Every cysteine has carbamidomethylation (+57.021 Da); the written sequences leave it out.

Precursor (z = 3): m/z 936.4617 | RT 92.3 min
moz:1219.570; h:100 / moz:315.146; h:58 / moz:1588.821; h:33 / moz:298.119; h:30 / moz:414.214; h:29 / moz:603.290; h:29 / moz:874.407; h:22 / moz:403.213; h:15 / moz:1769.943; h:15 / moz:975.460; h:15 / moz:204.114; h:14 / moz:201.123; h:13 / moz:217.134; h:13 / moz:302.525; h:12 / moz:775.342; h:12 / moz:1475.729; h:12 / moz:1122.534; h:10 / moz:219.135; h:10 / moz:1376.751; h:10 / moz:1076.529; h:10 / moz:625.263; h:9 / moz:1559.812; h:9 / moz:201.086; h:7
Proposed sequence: WQVVSEDGHPIAGVIPFTVGDAEPMR
How sure: high, 90%
Modifications: none
Chemical formula: C126H191N33O38S
Error: -4.1 ppm
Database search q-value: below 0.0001
Residues the ladder does not order: W1-Q2, V4-H9, P10-I11, A12-V14, G20-D21, A22-E23, P24-R26
Peaks accounted for: {"403.213": "y3", "603.290": "y5", "775.342": "y7", "874.407": "y8", "975.460": "y9", "1122.534": "y10", "1219.570": "y11", "1559.812": "y15", "1769.943": "y17", "315.146": "b2", "414.214": "b3", "1475.729": "b14", "1588.821": "b15", "298.119": "b2-17", "201.086": "internal AE", "201.123": "internal TV"}

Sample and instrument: In terms of species, the sample is from Microbacterium sp. Recorded for this sample: strain: HG3. Digestion enzyme: trypsin. The mass spectrometer used for acquisition was Q Exactive HF.